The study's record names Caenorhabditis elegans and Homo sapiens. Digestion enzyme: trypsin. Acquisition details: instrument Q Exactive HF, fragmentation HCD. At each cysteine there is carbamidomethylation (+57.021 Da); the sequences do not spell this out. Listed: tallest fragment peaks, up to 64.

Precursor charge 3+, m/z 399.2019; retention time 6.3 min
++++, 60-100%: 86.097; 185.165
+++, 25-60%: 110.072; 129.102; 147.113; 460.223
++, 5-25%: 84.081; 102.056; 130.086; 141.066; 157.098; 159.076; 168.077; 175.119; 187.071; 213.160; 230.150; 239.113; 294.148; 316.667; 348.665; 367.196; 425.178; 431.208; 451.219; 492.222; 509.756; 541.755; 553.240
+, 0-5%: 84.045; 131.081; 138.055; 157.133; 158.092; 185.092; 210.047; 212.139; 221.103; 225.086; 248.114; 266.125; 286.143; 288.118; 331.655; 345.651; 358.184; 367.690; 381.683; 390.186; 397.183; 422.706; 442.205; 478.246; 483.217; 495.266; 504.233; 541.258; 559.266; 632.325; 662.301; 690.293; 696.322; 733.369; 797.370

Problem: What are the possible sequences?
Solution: LVGETHQHM[Oxidation]K
Match probability: 99%

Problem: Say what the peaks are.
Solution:
imm(L/I)	86.097
a2	185.165
y1-H2O	129.102
y8-CH4SO++	460.223
y1	147.113
imm(H)	110.072
imm(K-NH3)	84.081
y8++	492.222
y1-NH3	130.086
internal GE	187.071
internal GE-CO	159.076
y2	294.148
imm(E)	102.056
y2-CH4SO	230.150
y9-CH4SO++	509.756
b2	213.160
y5-CH4SO++	316.667
y3	431.208
y5++	348.665
y9++	541.755
internal TH	239.113
internal GETH	425.178
internal VG	157.098
y8-H2O++	483.217
y4-CH4SO	495.266
imm(E-H2O)	84.045
internal TH-H2O	221.103
y6	797.370
y5-CH4SO	632.325
y6-CH4SO	733.369
internal HQ	266.125
internal GET	288.118
y4	559.266
y5	696.322
y6-H2O++	390.186
internal THQH	504.233
y4-H2O	541.258

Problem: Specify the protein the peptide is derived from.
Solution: NADH dehydrogenase [ubiquinone] 1 alpha subcomplex subunit 6 (nuo-3, O18236, Caenorhabditis elegans), residues 85 to 94.

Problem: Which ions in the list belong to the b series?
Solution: b2.